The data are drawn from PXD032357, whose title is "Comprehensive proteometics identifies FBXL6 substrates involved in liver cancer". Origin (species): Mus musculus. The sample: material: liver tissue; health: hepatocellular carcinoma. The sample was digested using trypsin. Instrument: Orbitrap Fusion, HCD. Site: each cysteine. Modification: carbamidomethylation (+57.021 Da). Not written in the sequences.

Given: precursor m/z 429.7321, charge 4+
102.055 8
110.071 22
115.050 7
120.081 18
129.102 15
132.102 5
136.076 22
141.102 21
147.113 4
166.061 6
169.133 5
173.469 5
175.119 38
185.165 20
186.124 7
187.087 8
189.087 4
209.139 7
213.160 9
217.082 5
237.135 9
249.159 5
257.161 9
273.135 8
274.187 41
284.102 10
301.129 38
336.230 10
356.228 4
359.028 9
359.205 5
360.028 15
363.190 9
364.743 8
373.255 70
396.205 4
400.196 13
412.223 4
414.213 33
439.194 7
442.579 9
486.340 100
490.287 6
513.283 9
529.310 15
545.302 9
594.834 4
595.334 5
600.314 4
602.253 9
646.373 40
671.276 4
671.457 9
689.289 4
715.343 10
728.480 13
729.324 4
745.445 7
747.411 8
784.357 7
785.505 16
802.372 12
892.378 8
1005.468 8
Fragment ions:
102.055: imm E
110.071: imm H
136.076: imm Y
175.119: y1
185.165: int LV-CO
189.087: int SE-CO
209.139: int HV-CO
213.160: int LV
217.082: int SE
237.135: int HV
249.159: a2
257.161: y2-NH3
273.135: int YH-CO
274.187: y2
301.129: int YH
356.228: y3-NH3
364.743: y5(2+)
373.255: y3
396.205: b3-H2O
400.196: int YHV
414.213: b3
439.194: int HVSD
486.340: y4
513.283: b4
600.314: b5
715.343: b6
728.480: y5
784.357: b7-H2O
785.505: y6
802.372: b7
Likeliest peptide: LYHVSDSEGK(gg)LVVR [99%]
Elemental formula: C75H122N22O24
Precursor error: -0.5 ppm
Explained intensity: 64%
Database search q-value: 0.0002
Protein: Villin-1 (Vil1, Q62468)
Position in protein: 255-268
Neutral mass: 1714.899 Da